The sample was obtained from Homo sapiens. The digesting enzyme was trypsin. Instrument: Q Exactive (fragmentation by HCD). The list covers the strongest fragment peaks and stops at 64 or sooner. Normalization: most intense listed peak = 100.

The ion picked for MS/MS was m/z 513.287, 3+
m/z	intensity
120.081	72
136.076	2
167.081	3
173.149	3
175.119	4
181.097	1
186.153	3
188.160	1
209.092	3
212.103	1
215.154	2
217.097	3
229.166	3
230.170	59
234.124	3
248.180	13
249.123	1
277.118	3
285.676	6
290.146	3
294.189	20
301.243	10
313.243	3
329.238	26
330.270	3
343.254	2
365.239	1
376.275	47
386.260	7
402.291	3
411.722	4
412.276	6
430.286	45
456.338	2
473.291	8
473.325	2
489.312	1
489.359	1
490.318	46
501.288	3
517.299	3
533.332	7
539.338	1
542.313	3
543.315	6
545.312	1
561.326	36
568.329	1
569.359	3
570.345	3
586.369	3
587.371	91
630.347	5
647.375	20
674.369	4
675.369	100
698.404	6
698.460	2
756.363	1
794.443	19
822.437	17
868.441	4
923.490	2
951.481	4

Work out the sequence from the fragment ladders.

The 3+ precursor at m/z 513.287 corresponds to a neutral mass of 1536.839 Da.

y ions: C-terminus first, starting mass water plus a proton (19.018):
y1 376.275: +357.257 = K(+229.16)
y2 490.318: +114.043 = N
y3 587.371: +97.053 = P
From the final y ion to the whole peptide (MH+): 950.48 = unidentified residues

b series, read from the N-terminus, starting from a proton (1.007):
b1 329.238: +328.231 = V with the terminal +229.16
b2 430.286: +101.048 = T
b3 561.326: +131.040 = M
b4 675.369: +114.043 = N
b5 822.437: +147.068 = F
b6 951.481: +129.044 = E
Delta (MH+ - H2O - last b): 568.35 = unidentified residues

The peptide assignment is [+229.1629]-VTMNFEPNK[+229.1629], for which the calculated mass is 1536.838 Da.

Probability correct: 99%
Interpreted peaks: 675.369 b4, 587.371 y3, 120.081 imm. F, 230.170 cleaved tag, 376.275 y1, 490.318 y2, 430.286 b2, 561.326 b3, 329.238 b1, 647.375 a4, 294.189 y3²⁺, 794.443 a5, 822.437 b5, 301.243 a1, 473.291 y2-NH3, 533.332 a3, 698.404 y4-H2O, 543.315 b3-H2O, 412.276 b2-H2O, 285.676 y3-NH3²⁺, 951.481 b6, 402.291 a2, 570.345 y3-NH3, 277.118 internal FE, 569.359 y3-H2O, 923.490 a6, 212.103 internal PN, 249.123 internal FE-CO